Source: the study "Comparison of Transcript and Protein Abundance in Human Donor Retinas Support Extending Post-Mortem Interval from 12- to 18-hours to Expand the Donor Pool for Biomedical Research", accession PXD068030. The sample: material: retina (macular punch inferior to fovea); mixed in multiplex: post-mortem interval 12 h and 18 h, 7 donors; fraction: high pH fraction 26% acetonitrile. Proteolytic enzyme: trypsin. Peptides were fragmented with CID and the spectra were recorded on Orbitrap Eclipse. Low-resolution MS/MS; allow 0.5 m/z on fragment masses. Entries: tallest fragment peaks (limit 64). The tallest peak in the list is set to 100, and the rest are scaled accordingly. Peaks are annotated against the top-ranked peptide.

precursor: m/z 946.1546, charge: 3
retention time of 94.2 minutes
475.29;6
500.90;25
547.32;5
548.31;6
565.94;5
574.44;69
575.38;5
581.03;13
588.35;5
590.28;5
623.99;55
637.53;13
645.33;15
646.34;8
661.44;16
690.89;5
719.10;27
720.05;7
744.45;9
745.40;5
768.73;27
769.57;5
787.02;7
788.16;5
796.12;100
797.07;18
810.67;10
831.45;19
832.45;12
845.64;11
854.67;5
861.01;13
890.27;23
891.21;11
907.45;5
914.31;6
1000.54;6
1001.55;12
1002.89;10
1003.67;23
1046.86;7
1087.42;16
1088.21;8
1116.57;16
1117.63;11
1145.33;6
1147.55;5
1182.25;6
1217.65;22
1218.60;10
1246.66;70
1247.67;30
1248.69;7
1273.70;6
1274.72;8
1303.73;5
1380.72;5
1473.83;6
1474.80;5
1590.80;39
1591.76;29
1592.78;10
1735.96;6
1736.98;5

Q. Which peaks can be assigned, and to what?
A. b6++ (500.90), b2+ (547.32), y4+ (548.31), b7++ (574.44), b8++ (623.99), b3+ (661.44), y11++ (690.89), y13-H2O++ (787.02), y13++ (796.12), b11++ (810.67), y14++ (845.64), b12++ (861.01), b6+ (1000.54), y8+ (1001.55), y9+ (1116.57), y9+ isotope (1117.63), b17++ (1145.33), b7+ (1147.55), y10+ (1217.65), y10+ isotope (1218.60), b8+ (1246.66), b8+ isotope (1247.67), y11+ (1380.72), y13+ (1590.80), y13+ isotope (1591.76)

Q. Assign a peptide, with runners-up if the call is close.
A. [TMTpro]-IENPNQFVPLYTDPQEVLEMR
P(correct): 99%